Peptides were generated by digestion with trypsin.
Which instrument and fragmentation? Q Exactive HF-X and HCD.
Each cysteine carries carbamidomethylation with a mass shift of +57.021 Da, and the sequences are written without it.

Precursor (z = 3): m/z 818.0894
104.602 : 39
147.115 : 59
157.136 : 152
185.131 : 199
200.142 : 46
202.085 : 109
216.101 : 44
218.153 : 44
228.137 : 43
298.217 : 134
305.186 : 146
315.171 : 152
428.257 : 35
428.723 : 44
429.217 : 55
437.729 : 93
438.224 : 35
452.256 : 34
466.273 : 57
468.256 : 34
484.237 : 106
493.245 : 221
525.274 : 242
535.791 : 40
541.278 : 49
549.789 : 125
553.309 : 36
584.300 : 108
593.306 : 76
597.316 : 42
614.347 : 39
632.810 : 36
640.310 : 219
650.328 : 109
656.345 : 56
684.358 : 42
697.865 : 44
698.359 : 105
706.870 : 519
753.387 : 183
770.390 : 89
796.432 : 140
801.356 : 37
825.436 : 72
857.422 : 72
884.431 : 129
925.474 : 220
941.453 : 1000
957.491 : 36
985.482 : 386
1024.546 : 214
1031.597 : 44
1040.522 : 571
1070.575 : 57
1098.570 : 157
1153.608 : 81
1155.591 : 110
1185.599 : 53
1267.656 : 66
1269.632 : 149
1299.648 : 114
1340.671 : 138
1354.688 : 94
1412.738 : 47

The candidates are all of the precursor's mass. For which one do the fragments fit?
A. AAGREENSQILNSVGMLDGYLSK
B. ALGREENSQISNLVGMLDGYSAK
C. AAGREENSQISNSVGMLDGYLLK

B = ALGREENSQISNLVGMLDGYSAK. The b and y ion matches total 2 for A, 26 for B and 2 for C.

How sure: very strong, 99%
Fragment assignments:
147.115 y1
157.136 a2
185.131 b2
200.142 y2-H2O
202.085 int(NS)
216.101 int(SQ)
218.153 y2
228.137 int(NL)
305.186 y3
315.171 int(ISN)
428.257 int(ISNL)
429.217 b8 2+
468.256 y4
484.237 b9-H2O 2+
493.245 b9 2+
525.274 y5
541.278 b10-NH3 2+
549.789 b10 2+
584.300 b11-H2O 2+
593.306 b11 2+
650.328 b12 2+
656.345 b6
697.865 b13-H2O 2+
698.359 b13-NH3 2+
706.870 b13 2+
753.387 y7
770.390 b7
857.422 b8
884.431 y8
941.453 y9
957.491 a9
985.482 b9
1040.522 y10
1070.575 a10
1098.570 b10
1153.608 y11
1185.599 b11
1267.656 y12
1299.648 b12
1354.688 y13
1412.738 b13